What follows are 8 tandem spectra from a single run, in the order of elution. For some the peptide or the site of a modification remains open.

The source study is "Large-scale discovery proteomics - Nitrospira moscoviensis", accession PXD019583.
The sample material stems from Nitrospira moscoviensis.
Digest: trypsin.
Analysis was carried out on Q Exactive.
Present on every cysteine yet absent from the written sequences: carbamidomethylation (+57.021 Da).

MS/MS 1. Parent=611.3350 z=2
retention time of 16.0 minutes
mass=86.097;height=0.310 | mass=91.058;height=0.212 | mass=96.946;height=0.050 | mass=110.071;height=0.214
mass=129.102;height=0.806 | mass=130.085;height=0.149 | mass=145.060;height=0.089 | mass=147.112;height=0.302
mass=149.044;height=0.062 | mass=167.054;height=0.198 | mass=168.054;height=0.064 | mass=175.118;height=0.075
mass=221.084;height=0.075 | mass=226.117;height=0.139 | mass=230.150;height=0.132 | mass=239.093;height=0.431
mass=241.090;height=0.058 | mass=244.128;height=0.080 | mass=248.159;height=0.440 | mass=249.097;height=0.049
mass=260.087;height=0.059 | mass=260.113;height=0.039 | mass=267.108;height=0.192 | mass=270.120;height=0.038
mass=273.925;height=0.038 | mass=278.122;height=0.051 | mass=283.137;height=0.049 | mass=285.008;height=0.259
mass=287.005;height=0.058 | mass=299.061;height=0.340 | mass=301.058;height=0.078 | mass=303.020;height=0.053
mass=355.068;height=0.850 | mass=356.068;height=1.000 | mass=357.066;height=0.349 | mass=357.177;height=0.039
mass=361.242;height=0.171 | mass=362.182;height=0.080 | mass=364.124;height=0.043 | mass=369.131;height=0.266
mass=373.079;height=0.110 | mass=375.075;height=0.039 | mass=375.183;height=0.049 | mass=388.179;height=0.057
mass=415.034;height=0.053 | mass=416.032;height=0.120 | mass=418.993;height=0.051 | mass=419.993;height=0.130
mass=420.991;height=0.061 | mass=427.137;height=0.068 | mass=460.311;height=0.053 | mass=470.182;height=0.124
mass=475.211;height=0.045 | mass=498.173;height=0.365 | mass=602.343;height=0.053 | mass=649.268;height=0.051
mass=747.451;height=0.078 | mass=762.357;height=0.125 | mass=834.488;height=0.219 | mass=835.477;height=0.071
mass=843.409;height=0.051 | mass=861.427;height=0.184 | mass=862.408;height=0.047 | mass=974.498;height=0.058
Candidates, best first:
1) SGDKSSSLVLTK [99%]
Intensity explained: 33%; From protein: Peptidase C14 caspase domain-containing protein (NITMOv2_3684, A0A0K2GGK9); Observed mass: 1220.655 Da
Matched peaks: 147.112 y1; 248.159 y2; 361.242 y3; 460.311 y4; 747.451 y7; 834.488 y8; 145.060 b2; 260.087 b3; 388.179 b4; 475.211 b5; 649.268 b7; 762.357 b8; 861.427 b9; 974.498 b10; 129.102 y1-H2O; 130.085 y1-NH3; 230.150 y2-H2O; 843.409 b9-H2O; 375.183 internal SSSL; 86.097 immonium L/I

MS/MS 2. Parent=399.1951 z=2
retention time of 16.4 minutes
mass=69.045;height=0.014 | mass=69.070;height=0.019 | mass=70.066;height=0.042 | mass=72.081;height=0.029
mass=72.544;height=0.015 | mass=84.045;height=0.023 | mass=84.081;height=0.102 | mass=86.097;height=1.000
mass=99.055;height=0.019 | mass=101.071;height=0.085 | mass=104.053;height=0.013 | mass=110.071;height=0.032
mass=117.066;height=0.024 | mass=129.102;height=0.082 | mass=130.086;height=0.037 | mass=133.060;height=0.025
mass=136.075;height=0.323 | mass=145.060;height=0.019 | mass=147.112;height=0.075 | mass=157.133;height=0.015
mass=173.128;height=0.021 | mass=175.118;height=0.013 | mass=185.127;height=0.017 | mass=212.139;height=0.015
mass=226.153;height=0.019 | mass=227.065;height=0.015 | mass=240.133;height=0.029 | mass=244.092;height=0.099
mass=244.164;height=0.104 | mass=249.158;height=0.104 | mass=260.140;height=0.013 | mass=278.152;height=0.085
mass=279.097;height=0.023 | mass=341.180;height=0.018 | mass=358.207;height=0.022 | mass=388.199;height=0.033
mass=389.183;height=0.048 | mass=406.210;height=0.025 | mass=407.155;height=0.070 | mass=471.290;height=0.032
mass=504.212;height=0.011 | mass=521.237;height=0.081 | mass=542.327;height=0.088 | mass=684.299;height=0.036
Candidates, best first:
1) YDIAGMK [95%]
Intensity explained: 62%; From protein: Uncharacterized protein (NITMOv2_1497, A0A0K2GAF8); Observed mass: 796.376 Da
Matched peaks: 147.112 y1; 278.152 y2; 406.210 y4; 279.097 b2; 129.102 y1-H2O; 130.086 y1-NH3; 388.199 y4-H2O; 389.183 y4-NH3; 157.133 internal IA-CO; 185.127 internal IA; 84.081 immonium K-NH3; 86.097 immonium L/I; 104.053 immonium M; 136.075 immonium Y

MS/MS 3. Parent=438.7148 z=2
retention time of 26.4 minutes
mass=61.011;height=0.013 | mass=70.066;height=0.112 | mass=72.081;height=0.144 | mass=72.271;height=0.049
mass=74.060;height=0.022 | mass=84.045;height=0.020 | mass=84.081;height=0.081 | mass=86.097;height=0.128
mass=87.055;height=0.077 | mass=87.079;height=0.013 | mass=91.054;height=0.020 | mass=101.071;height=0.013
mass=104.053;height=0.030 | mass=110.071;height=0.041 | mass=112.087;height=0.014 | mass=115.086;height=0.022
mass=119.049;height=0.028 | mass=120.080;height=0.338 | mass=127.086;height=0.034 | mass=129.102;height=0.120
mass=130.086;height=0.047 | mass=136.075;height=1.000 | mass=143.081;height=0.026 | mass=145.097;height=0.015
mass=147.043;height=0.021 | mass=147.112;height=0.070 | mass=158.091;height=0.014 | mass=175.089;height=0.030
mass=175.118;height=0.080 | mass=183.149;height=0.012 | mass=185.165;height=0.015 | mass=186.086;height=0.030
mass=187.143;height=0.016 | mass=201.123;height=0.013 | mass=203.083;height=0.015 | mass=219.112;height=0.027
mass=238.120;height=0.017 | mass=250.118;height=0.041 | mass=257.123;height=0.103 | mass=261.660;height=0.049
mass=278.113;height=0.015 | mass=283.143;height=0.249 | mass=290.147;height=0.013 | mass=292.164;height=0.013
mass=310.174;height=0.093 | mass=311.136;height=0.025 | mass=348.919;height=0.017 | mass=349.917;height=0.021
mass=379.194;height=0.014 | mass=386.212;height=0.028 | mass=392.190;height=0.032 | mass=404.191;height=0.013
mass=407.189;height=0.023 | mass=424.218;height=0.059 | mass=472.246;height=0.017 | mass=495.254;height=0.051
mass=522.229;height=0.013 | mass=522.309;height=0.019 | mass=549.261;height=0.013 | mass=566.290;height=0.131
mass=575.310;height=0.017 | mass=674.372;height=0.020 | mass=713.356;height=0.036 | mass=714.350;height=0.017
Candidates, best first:
1) YFAANYK [99%]
Intensity explained: 70%; From protein: Outer membrane protein beta-barrel domain-containing protein (NITMOv2_4554, A0A0K2GJ06); Observed mass: 875.415 Da
Matched peaks: 147.112 y1; 310.174 y2; 424.218 y3; 495.254 y4; 566.290 y5; 713.356 y6; 311.136 b2; 129.102 y1-H2O; 130.086 y1-NH3; 292.164 y2-H2O; 407.189 y3-NH3; 549.261 y5-NH3; 283.143 a2; 115.086 internal AA-CO; 143.081 internal AA; 158.091 internal AN-CO; 186.086 internal AN; 219.112 internal FA; 250.118 internal NY-CO; 257.123 internal AAN; 278.113 internal NY; 290.147 internal FAA; 404.191 internal FAAN; 84.081 immonium K-NH3; 87.055 immonium N; 120.080 immonium F; 136.075 immonium Y

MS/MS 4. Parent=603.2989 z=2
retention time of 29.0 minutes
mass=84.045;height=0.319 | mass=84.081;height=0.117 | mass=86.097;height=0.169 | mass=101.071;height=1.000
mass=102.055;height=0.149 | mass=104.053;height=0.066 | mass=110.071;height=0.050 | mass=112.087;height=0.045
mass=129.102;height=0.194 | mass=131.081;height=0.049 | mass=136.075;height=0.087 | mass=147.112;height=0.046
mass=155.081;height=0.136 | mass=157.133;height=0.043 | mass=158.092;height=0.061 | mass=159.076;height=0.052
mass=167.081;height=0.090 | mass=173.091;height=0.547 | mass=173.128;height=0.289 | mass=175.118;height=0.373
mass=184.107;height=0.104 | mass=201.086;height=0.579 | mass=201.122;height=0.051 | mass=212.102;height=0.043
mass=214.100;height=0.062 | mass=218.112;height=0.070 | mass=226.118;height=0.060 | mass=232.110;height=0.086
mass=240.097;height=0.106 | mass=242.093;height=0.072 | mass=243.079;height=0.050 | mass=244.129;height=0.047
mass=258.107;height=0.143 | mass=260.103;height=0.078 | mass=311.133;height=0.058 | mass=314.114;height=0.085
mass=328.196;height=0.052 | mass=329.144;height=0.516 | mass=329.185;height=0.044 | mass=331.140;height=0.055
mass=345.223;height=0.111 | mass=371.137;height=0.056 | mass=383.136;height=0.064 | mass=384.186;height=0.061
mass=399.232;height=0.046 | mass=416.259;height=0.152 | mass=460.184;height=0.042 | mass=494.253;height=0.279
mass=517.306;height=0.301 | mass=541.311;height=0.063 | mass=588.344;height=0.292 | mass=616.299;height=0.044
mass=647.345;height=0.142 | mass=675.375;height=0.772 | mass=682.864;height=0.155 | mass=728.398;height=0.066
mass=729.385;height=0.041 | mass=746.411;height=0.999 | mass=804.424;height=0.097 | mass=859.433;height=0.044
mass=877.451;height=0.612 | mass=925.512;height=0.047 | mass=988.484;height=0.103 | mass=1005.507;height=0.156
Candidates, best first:
1) AEQMASATAGLR [99%]
Intensity explained: 79%; From protein: Peptidoglycan-associated protein (pal, A0A0K2GHI3); Observed mass: 1204.583 Da
Matched peaks: 175.118 y1; 345.223 y3; 416.259 y4; 517.306 y5; 588.344 y6; 675.375 y7; 746.411 y8; 877.451 y9; 1005.507 y10; 201.086 b2; 329.144 b3; 460.184 b4; 158.092 y1-NH3; 328.196 y3-NH3; 399.232 y4-NH3; 329.185 y7-H2O 2+; 728.398 y8-H2O; 729.385 y8-NH3; 859.433 y9-H2O; 988.484 y10-NH3; 494.253 y10-H2O 2+; 311.133 b3-H2O; 173.091 a2; 131.081 internal AS-CO; 159.076 internal AS; 226.118 internal ATA-H2O; 232.110 internal QM-CO; 240.097 internal EQ-H2O; 244.129 internal ATA; 258.107 internal EQ; 260.103 internal QM; 331.140 internal QMA; 84.045 immonium E-H2O; 86.097 immonium L/I; 101.071 immonium Q; 102.055 immonium E; 104.053 immonium M; 112.087 immonium R-NH3

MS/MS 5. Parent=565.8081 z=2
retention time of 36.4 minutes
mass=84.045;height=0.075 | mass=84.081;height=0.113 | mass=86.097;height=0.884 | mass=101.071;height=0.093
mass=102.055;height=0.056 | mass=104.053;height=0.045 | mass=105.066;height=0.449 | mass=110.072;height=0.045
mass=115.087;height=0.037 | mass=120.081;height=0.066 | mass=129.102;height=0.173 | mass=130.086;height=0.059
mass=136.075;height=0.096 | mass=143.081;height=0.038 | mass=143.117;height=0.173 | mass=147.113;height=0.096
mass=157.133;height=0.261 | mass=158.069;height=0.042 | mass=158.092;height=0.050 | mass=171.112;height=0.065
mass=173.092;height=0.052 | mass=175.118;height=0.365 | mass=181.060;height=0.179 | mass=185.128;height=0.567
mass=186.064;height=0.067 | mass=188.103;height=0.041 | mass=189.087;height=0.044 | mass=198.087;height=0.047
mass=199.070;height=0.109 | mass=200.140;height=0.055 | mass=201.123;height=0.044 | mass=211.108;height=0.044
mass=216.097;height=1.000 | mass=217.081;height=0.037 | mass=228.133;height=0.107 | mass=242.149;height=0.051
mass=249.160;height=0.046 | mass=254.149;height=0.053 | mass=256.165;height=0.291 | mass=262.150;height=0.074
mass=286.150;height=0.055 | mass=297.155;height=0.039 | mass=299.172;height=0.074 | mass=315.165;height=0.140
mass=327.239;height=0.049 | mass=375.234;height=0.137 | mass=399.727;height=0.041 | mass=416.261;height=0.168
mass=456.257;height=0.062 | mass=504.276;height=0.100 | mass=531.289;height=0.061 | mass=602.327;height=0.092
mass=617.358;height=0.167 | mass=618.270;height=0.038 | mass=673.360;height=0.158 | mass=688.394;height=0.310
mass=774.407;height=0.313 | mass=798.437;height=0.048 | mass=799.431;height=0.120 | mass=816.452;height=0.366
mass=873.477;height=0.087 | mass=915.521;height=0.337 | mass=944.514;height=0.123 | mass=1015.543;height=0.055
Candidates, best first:
1) SQVQALELSR [99%]
Intensity explained: 52%; From protein: Putative Glycosyl transferase group 1 (NITMOv2_3514, A0A0K2GG46); Observed mass: 1129.602 Da
Matched peaks: 175.118 y1; 262.150 y2; 375.234 y3; 504.276 y4; 617.358 y5; 688.394 y6; 816.452 y7; 915.521 y8; 216.097 b2; 315.165 b3; 158.092 y1-NH3; 798.437 y7-H2O; 799.431 y7-NH3; 399.727 y7-H2O 2+; 198.087 b2-H2O; 199.070 b2-NH3; 297.155 b3-H2O; 188.103 a2; 200.140 internal QV-CO; 201.123 internal LS; 228.133 internal QV; 299.172 internal VQA; 84.045 immonium E-H2O; 86.097 immonium L/I; 101.071 immonium Q; 102.055 immonium E
Looks chimeric with: IAAVTAADIQR/2 at m/z 564.82, with 185.128 b2; 256.165 b3; 416.261 y3; 531.289 y4; 602.327 y5; 673.360 y6; 774.407 y7; 873.477 y8; 944.514 y9; 1015.543 y10

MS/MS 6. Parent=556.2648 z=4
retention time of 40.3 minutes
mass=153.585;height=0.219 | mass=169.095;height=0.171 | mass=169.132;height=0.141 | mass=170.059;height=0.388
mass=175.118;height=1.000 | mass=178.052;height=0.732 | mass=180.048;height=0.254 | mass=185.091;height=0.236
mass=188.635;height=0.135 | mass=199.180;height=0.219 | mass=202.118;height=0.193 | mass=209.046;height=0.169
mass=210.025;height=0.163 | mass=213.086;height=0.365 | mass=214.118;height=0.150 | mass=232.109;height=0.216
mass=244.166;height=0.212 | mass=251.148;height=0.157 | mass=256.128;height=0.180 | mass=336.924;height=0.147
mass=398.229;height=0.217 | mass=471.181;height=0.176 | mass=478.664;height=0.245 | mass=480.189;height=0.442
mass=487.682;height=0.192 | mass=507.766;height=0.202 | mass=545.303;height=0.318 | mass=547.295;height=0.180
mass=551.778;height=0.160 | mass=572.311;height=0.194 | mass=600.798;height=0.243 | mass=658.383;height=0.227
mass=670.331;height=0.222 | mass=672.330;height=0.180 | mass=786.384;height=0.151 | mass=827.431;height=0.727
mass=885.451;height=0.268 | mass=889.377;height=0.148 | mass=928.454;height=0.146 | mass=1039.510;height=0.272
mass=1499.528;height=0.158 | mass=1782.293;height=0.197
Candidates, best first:
1) AAAPDPSWSGDKPDPGTSAAPAR [90%]
Intensity explained: 26%; From protein: Putative 37.6 kDa protein in cld 5'region (NITMOv2_4523, A0A0K2GJV1); Observed mass: 2221.030 Da
Matched peaks: 175.118 y1; 572.311 y6; 827.431 y9; 1039.510 y11; 670.331 y14 2+; 214.118 b3; 256.128 internal PGT

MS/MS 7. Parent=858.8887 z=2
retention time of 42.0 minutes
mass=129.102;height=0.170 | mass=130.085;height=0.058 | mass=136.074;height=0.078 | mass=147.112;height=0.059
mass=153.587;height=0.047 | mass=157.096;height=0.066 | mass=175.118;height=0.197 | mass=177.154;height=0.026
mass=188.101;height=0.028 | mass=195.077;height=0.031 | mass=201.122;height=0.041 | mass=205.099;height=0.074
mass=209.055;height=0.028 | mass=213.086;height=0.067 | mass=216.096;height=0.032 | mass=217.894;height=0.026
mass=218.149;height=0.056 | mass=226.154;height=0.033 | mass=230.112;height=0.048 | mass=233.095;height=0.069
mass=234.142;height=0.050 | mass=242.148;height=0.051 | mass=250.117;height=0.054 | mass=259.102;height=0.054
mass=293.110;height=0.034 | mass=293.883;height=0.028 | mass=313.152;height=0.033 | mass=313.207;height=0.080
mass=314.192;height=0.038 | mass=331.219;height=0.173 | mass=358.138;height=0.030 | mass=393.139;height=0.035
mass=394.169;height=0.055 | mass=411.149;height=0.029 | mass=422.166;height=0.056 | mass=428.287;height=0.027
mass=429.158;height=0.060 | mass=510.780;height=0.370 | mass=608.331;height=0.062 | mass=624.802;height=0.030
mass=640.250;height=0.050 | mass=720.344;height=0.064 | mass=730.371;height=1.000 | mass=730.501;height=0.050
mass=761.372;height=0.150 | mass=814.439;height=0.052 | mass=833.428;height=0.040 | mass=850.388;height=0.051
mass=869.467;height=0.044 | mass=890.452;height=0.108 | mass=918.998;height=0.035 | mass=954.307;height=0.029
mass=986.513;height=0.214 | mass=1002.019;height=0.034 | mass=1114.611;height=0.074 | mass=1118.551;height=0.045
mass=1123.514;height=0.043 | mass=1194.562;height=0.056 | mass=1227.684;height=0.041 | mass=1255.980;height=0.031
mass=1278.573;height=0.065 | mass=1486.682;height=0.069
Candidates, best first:
1) GSNYCDIGIYQDRR [90%]
Intensity explained: 29%; From protein: N-acetyl-gamma-glutamyl-phosphate reductase (argC, A0A0K2GB54); Observed mass: 1715.763 Da
Matched peaks: 175.118 y1; 331.219 y2; 510.780 y8 2+; 259.102 b3; 422.166 b4; 313.207 y2-H2O; 314.192 y2-NH3; 720.344 y5-NH3; 833.428 y6-NH3; 890.452 y7-NH3; 1118.551 y9-NH3; 1278.573 y10-NH3; 394.169 a4; 136.074 immonium Y

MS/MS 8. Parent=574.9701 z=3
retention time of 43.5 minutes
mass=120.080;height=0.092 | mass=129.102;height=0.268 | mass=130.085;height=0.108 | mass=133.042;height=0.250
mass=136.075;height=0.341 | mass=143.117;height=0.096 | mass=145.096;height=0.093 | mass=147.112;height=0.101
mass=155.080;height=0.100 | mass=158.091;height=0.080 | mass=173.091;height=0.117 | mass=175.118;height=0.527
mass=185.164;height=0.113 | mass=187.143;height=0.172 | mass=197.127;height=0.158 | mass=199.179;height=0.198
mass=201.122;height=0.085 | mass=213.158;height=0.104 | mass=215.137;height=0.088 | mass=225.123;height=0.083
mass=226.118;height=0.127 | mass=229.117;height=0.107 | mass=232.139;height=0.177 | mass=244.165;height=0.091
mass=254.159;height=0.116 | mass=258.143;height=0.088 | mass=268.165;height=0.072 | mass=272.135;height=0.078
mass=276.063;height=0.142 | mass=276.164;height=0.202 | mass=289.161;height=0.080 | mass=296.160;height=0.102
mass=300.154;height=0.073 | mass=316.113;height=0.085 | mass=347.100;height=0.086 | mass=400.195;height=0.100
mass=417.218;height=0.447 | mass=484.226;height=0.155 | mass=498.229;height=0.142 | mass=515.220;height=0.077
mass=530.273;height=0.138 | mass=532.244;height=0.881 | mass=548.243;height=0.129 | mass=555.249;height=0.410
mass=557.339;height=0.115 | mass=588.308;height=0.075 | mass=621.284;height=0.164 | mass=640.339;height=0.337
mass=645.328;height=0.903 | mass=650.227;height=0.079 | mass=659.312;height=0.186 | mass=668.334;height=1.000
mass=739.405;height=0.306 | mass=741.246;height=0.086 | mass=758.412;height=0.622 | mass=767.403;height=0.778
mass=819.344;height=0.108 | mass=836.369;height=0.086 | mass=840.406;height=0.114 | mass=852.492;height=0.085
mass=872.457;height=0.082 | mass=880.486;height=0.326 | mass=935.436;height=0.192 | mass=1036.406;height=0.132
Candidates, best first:
1) KEDIPM[Oxidation]LAHHFLQK [80%]
Observed mass: 1721.888 Da
Matched peaks: 147.112 y1; 268.165 y4 2+; 880.486 y7; 258.143 b2; 668.334 b11 2+; 129.102 y1-H2O; 130.085 y1-NH3; 659.312 b11-H2O 2+; 120.080 immonium F